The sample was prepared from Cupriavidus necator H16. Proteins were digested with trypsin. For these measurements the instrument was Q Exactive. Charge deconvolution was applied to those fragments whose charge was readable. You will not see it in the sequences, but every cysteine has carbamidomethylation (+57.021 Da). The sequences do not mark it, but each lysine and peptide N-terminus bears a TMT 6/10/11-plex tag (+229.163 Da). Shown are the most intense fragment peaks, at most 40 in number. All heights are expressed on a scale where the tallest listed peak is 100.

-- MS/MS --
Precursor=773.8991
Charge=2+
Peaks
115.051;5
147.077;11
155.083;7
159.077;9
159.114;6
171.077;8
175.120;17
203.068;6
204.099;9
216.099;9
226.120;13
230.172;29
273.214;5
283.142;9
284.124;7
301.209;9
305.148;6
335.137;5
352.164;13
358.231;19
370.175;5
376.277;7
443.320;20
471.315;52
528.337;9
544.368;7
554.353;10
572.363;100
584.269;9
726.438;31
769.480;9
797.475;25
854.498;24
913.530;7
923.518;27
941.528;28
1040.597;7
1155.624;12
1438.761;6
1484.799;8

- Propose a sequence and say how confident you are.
  AGITPGAGSVDSTGGA, 99%

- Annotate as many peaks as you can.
  int(GG) 115.051; y2+ 147.077; int(PG) 155.083; int(TG) 159.077; int(DS) 203.068; y3+ 204.099; int(AGS) 216.099; int(PGA) 226.120; tag ion 230.172; a1+ 273.214; int(PGAG) 283.142; b1+ 301.209; y4+ 305.148; b2+ 358.231; int(PGAGS) 370.175; a3+ 443.320; b3+ 471.315; a4+ 544.368; b4-H2O+ 554.353; b4+ 572.363; b6+ 726.438; a7+ 769.480; b7+ 797.475; b8+ 854.498; a9+ 913.530; b9-H2O+ 923.518; b9+ 941.528; b10+ 1040.597; b11+ 1155.624

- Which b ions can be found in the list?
  b1, b2, b3, b4, b6, b7, b8, b9, b10 and b11.

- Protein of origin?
  Ubiquinone biosynthesis accessory factor UbiK (ubiK, Q0KEV2), residues 77 to 92.